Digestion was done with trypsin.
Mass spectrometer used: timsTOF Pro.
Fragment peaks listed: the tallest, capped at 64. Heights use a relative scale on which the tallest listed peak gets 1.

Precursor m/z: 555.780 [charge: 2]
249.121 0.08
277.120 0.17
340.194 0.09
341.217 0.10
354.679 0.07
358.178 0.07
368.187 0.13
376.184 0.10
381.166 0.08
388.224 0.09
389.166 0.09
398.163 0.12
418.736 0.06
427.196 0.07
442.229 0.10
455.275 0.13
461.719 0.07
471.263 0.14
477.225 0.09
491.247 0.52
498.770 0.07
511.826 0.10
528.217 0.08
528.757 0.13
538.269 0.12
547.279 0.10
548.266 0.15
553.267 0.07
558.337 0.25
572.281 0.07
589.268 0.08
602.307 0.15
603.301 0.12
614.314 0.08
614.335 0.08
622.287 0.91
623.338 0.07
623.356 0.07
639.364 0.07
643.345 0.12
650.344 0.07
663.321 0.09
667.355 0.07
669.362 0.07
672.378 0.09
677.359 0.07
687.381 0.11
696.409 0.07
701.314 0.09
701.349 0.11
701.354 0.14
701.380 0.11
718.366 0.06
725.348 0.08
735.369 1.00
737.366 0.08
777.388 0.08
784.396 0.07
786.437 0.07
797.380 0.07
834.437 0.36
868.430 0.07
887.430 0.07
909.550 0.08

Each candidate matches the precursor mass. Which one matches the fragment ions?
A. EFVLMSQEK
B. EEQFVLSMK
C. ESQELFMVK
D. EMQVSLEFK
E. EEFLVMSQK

EFVLMSQEK, choice A.

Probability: 0.99
Labelled peaks: a2 (249.121), b2 (277.120), b3-H2O (358.178), y6 2+ (368.187), b3 (376.184), b4-H2O (471.263), y4 (491.247), b5-H2O (602.307), y5 (622.287), y6 (735.369), y7 (834.437)